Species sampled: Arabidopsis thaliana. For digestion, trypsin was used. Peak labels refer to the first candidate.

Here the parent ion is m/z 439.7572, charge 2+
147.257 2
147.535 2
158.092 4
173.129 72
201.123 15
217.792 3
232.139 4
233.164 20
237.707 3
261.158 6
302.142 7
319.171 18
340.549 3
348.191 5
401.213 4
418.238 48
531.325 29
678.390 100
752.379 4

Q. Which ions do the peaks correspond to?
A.
- 232.14: y2
- 319.17: y3
- 418.24: y4
- 531.33: y5
- 678.39: y6
- 201.12: b2
- 348.19: b3
- 158.09: y1-NH3
- 302.14: y3-NH3
- 401.21: y4-NH3
- 173.13: a2
- 233.16: int. FI-CO
- 261.16: int. FI

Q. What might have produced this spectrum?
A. TVFIVSGR
Est. probability: 99%

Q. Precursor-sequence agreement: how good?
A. Error -2.6 ppm vs. calculated m/z 439.7584.

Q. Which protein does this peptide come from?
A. Probable alpha,alpha-trehalose-phosphate synthase [UDP-forming] 8 (TPS8, Q0WUI9), residues 625 to 632; number of other genes with the same peptide: 3.

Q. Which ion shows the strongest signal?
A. m/z 678.390 is identified as y6, representing the last 6 residues (FIVSGR), charge 1+.